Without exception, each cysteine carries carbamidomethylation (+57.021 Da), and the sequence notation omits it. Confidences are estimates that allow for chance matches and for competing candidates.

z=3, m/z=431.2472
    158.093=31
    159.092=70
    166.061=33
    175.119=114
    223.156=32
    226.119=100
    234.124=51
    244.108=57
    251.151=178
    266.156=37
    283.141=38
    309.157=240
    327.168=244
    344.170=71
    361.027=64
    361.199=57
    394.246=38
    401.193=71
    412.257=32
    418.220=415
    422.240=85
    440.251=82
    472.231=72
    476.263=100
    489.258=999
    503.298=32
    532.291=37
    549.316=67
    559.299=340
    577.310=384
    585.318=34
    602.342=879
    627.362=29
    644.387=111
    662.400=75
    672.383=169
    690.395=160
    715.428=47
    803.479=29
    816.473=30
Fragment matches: y1 at 175.119 | y2 at 361.199 | y3 at 418.220 | y4 at 489.258 | y5 at 602.342 | y6 at 715.428 | y7 at 816.473 | b2 at 251.151 | b4 at 476.263 | b5 at 577.310 | b6 at 690.395 | b7 at 803.479 | y1-NH3 at 158.093 | y2-NH3 at 344.170 | y3-NH3 at 401.193 | y4-NH3 at 472.231 | y5-NH3 at 585.318 | b5-H2O at 559.299 | b6-H2O at 672.383 | a2 at 223.156 | a5 at 549.316 | a6 at 662.400 | PQ internal at 226.119 | GW internal at 244.108 | PQT-H2O internal at 309.157 | PQT internal at 327.168 | PQTI internal at 440.251 | W immonium at 159.092
Matches:
* LHPQTIIAGWR (prob. 0.99)
Monoisotopic mass: 1290.7197 Da; Share of listed intensity explained: 90%; Backbone bonds with an ion: 8 of 10; From protein: T-complex protein 1 subunit beta (LOC113508363, A0A7E5X1U5); Residues: 120-130; Observed mass: 1290.720 Da

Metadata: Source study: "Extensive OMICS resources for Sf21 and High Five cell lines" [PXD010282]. The study's record names Spodoptera frugiperda and Trichoplusia ni. Conditions of this sample: strain: High Five; material: cells; extract: tryptic peptides, high pH reversed-phase prefractionated; method: MaxQuant Andromeda peak list, HCD FTMS. Proteolysis was carried out with trypsin. These are deconvoluted peaks, so an ion of higher charge, the precursor included, can appear at its 1+ m/z.